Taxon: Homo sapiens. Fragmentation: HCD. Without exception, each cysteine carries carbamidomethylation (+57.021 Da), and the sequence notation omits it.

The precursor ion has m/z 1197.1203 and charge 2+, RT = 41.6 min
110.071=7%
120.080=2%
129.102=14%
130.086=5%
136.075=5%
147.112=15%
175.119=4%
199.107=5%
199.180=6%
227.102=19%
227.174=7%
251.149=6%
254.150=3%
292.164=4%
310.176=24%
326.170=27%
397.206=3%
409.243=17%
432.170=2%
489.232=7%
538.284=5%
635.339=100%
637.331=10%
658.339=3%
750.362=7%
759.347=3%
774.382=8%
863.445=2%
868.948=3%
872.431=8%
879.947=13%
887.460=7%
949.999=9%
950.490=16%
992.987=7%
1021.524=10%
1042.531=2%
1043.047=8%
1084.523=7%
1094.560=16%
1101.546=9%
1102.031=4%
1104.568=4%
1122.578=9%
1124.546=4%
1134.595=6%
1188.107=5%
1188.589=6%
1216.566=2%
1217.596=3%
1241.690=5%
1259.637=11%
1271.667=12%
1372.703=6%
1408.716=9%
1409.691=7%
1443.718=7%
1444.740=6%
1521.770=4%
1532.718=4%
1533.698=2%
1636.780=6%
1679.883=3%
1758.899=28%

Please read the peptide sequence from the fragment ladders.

The precursor at m/z 1197.1203, charge 2+, has a neutral mass of 2392.226 Da.

Series: y; read from: C-terminus; start: water plus a proton (19.018):
y1 147.112: +128.094 = K
y2 310.176: +163.064 = Y
y3 409.243: +99.067 = V
y4 538.284: +129.041 = E
y5 635.339: +97.055 = P
y6 750.362: +115.023 = D
y7 863.445: +113.083 = L/I
y8 950.490: +87.045 = S
y9 1021.524: +71.034 = A
y10 1134.595: +113.071 = L/I
y11 1271.667: +137.072 = H
y12 1408.716: +137.049 = H
Step from the last y ion to MH+: 984.52 = a gap, left open

b series, read from the N-terminus, starting from a proton (1.007):
b2 227.174: +226.167 = maybe L/I + L/I
b ion 658.339: +431.165 = a gap, left open
b ion 872.431: +214.092 = a gap consistent with D + V
b ion 1122.578: +250.147 = a gap consistent with H + L/I
b ion 1259.637: +137.059 = H
b ion 1372.703: +113.066 = L/I
b ion 1758.899: +386.196 = a gap, left open

Given the precursor mass, the b ion at 872.431 and the y ion at 1408.716 break bonds that are 113.09 apart: L/I

These steps get as far as <226.167><431.165><214.092>LHHLASLDPEVYK, leaving the gaps open. L = Leu or Ile.

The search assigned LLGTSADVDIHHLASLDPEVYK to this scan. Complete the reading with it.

LL weighs 226.168, for the gap of 226.167.
GTSAD weighs 431.165, for the gap of 431.165.
VD weighs 214.095, for the gap of 214.092.
Peptide mass: 2392.227 Da (calculated).

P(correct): 99%
Ions assigned: 110.071 -> H immonium, 129.102 -> y_1-H2O+, 130.086 -> y_1-NH3+, 136.075 -> Y immonium, 147.112 -> y_1+, 199.107 -> internal-PE-CO, 199.180 -> a_2+, 227.102 -> internal-PE, 227.174 -> b_2+, 251.149 -> internal-IH, 292.164 -> y_2-H2O+, 310.176 -> y_2+, 326.170 -> internal-LDP, 409.243 -> y_3+, 489.232 -> internal-PEVY, 538.284 -> y_4+, 635.339 -> y_5+, 658.339 -> b_7+, 750.362 -> y_6+, 863.445 -> y_7+, 872.431 -> b_9+, 879.947 -> b_17++, 950.490 -> y_8+, 992.987 -> b_19++, 1021.524 -> y_9+, 1042.531 -> b_20++, 1104.568 -> b_11-H2O+, 1122.578 -> b_11+, 1134.595 -> y_10+, 1188.107 -> precursor-H2O++, 1188.589 -> precursor-NH3++, 1259.637 -> b_12+, 1271.667 -> y_11+, 1372.703 -> b_13+, 1408.716 -> y_12+, 1758.899 -> b_17+